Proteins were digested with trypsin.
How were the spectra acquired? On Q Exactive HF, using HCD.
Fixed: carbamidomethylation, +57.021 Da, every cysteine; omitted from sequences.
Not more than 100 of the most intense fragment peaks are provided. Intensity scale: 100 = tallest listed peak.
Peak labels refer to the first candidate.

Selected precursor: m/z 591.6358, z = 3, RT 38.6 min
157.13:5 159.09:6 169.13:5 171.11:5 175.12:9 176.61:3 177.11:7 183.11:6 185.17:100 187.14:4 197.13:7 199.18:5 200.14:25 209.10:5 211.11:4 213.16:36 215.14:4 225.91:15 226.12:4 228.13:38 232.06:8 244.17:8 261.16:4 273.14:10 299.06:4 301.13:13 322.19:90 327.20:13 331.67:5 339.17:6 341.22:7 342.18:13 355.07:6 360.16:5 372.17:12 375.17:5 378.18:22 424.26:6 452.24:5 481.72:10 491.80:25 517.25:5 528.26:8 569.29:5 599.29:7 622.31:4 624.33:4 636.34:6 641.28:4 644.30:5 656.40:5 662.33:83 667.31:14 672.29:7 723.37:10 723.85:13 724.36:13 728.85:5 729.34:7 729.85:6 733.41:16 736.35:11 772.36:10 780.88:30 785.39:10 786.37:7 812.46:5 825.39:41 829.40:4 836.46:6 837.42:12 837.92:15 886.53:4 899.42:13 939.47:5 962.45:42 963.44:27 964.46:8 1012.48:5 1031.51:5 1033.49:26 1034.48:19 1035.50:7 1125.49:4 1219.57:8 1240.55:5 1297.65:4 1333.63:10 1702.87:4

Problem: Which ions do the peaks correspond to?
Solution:
mz,ion
175.12,y1 +R
322.19,y2 +F
662.33,y6
331.67,y6++
825.39,y7 +Y
962.45,y8 +H
481.72,y8++
1033.49,y9 +A
517.25,y9++
1219.57,y10 +W
1333.63,y11 +N
667.31,y11++
723.85,y12++ +I
780.88,y13++ +N
837.42,y14++ +L
213.16,b2 +VL
327.20,b3 +N
772.36,y13-NH3++
723.37,b6-NH3
185.17,a2
200.14,int LN-CO
209.10,int AH
226.12,int PAG
228.13,int LN
273.14,int NW-CO
301.13,int NW
341.22,int LNI
342.18,int NIN
372.17,int NWA
528.26,int NINW
159.09,W immonium
724.36,y12++ isotope
837.92,y14++ isotope

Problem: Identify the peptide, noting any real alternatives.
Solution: VLNINWAHYPAGDFR
Estimated confidence: 99%

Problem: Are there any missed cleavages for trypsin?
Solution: None were missed.

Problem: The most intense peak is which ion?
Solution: The signal at m/z 185.17 is annotated a2: the first 2 residues (VL), charge 1+, minus CO.

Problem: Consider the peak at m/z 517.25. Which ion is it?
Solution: For m/z 517.25, the assignment is y9++: the last 9 residues (AHYPAGDFR), charge 2+.

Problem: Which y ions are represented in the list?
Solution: y1, y2, y6, y7, y8, y9, y10, y11, y12, y13 and y14.